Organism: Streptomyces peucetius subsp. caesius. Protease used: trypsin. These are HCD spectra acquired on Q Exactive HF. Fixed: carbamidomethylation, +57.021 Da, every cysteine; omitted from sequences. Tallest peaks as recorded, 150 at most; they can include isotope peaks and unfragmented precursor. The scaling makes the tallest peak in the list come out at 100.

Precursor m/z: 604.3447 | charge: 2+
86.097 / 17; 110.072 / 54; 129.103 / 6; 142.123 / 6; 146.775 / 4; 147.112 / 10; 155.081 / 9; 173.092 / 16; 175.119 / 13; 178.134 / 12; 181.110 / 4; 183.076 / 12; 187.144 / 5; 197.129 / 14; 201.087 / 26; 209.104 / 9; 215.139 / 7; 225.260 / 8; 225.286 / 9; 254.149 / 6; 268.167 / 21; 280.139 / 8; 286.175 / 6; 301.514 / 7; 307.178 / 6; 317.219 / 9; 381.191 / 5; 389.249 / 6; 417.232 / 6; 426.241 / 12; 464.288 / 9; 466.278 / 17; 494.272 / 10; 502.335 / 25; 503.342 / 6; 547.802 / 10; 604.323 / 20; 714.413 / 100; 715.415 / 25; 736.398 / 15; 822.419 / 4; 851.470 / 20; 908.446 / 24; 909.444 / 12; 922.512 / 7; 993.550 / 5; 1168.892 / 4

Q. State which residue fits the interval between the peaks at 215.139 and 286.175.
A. A residue mass of 71.037, that of alanine (A), matches the observed gap of 71.036.

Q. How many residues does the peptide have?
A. Peptide length = 11 residues.

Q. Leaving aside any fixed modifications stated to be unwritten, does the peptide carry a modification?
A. None.

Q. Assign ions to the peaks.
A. 175.119 y1, 389.249 y3, 502.335 y4, 714.413 y6, 851.470 y7, 426.241 y7^2, 922.512 y8, 993.550 y9, 547.802 y10^2, 215.139 b2, 286.175 b3, 494.272 b5, 417.232 y7-H2O^2, 197.129 b2-H2O, 268.167 b3-H2O, 187.144 a2, 466.278 a5, 155.081 internal TA-H2O, 173.092 internal TA, 181.110 internal AH-CO, 209.104 internal AH, 280.139 internal AAH, 381.191 internal TAAH, 86.097 Imm-L/I, 110.072 Imm-H, 503.342 y4 M+1, 715.415 y6 M+1

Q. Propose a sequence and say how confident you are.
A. LTAAHPDLTLR [99%]
Likely co-fragmented peptide: EAVGDGSQFGIK [z=2] - 147.112 y1, 201.087 b2, 317.219 y3, 464.288 y4, 736.398 y7, 908.446 y9